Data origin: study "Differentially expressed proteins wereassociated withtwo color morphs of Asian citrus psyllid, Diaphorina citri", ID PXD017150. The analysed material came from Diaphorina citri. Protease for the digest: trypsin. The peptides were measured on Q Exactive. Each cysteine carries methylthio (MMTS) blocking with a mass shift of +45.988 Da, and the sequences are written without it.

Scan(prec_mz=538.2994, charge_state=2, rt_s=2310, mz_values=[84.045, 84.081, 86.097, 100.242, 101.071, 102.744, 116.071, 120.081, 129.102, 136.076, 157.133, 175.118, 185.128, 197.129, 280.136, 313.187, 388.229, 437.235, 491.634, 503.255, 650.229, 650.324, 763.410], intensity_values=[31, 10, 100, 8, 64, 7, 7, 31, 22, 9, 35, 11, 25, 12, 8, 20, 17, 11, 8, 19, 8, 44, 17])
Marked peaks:
- y1, 175.118
- y3, 388.229
- y4, 503.255
- y5, 650.324
- y6, 763.410
- b2, 185.128
- b3, 313.187
- y7-H2O^2, 437.235
- a2, 157.133
- imm Q-NH3, 84.045
- imm L/I, 86.097
- imm Q, 101.071
- imm F, 120.081
Putative peptide: LAQIFDNVR (confident)
Chemical formula: C48H78N14O14
Monoisotopic mass: 1074.5822 Da
Explained intensity: 81%
Cleavages seen: 6 of 8
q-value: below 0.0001
Source protein: Uncharacterized protein LOC103522857 (LOC103522857, A0A1S3DQC2)
Taxon: Diaphorina citri
Precursor neutral mass: 1074.584 Da
Residues whose order the peaks leave open: L1-A2, N7-V8